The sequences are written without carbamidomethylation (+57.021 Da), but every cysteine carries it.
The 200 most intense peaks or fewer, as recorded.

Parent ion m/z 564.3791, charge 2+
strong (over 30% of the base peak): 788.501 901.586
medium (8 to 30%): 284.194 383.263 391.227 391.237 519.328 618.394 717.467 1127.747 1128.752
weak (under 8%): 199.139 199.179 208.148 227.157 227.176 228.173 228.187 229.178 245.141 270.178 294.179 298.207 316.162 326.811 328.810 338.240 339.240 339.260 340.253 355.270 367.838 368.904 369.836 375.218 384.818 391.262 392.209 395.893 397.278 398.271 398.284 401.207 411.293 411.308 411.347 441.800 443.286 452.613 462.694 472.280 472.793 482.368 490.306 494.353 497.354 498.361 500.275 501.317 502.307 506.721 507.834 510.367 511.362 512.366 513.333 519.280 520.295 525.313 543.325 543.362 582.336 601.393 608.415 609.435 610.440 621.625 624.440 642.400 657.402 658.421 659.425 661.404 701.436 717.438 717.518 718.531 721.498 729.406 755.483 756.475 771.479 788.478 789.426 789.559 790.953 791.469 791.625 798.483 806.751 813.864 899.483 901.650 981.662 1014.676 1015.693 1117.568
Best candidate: LIIAVVKPFK, very strong, 99%
Chemical formula: C57H98N12O11
Error: -3.7 ppm
Intensity explained: 74%
Bonds covered: 9 of 9
Measured neutral mass: 1126.744 Da
Assigned peaks: 199.179 [a2], 227.176 [b2], 228.173 [internal VK], 270.178 [internal AVV], 284.194 [internal IAV], 294.179 [y2], 340.253 [b3], 383.263 [internal IAVV], 391.237 [y3], 397.278 [internal IIAV], 398.284 [internal IIAV iso1], 411.293 [b4], 482.368 [a5], 501.317 [y4-H2O], 502.307 [y4-NH3], 507.834 [y9^2], 510.367 [b5], 519.328 [y4], 609.435 [b6], 618.394 [y5], 717.467 [y6], 771.479 [y7-NH3], 788.501 [y7], 901.586 [y8], 981.662 [b9], 1014.676 [y9], 1127.747 [p], 1128.752 [p iso1]

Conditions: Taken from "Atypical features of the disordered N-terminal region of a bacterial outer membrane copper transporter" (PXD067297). Sample organism: Caulobacter vibrioides NA1000. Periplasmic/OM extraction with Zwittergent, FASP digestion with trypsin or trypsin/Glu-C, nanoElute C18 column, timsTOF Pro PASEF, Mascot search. The sample: strain: NA1000; medium: PYE. Peptides were produced with trypsin as the protease. Run on timsTOF Pro.